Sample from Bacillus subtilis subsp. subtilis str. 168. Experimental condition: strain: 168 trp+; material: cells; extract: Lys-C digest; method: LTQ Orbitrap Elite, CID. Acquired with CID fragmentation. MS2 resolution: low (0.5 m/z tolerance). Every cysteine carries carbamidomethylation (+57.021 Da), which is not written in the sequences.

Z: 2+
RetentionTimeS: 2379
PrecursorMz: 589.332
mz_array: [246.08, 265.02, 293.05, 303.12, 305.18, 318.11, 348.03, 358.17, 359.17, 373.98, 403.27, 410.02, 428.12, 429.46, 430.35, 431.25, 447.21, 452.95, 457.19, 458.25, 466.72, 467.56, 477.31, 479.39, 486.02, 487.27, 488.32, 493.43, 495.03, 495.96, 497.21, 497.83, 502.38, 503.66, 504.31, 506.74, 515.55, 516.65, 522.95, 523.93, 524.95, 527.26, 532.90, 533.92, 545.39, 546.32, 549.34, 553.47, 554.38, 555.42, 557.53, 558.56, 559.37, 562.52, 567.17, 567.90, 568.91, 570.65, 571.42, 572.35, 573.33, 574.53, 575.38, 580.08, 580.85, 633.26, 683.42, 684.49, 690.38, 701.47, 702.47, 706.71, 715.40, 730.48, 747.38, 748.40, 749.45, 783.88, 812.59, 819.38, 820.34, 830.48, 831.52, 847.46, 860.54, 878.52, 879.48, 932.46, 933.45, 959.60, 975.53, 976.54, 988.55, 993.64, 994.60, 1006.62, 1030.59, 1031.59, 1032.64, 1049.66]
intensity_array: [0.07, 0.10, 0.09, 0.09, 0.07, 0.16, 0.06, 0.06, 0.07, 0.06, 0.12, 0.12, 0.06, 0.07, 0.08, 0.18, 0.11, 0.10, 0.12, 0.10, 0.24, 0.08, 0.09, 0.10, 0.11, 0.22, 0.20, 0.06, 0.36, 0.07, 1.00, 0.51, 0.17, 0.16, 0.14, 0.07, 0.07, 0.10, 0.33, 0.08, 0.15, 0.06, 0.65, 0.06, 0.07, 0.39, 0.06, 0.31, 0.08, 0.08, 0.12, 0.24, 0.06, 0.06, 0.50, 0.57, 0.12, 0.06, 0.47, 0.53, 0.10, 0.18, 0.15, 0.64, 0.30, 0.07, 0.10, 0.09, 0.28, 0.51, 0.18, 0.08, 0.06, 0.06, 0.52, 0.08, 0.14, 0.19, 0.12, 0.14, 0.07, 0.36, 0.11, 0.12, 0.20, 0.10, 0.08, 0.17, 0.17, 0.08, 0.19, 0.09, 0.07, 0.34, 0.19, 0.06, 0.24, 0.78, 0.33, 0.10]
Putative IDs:
* LAYEEGRLVK (confidence 99%)
Modifications: none; Elemental formula: C53H88N14O16; Intensity explained: 36%; Backbone bonds with an ion: 9 of 9; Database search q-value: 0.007; Protein's organism: Bacillus subtilis; Neutral mass: 1176.649 Da; Order not shown by the fragments: none
Fragment ions: 497.21: y8^2+, 1031.59: b9, 532.90: y9^2+, 580.08: prec-H2O^2+, 572.35: y5, 701.47: y6, 830.48: y7, 993.64: y8, 1032.64: b9 iso1, 994.60: y8 iso1, 975.53: y8-H2O, 702.47: y6 iso1, 932.46: b8, 819.38: b7, 831.52: y7 iso1, 573.33: y5 iso1, 683.42: y6-H2O, 477.31: b4, 359.17: y3, 515.55: y4, 820.34: b7 iso1, 246.08: y2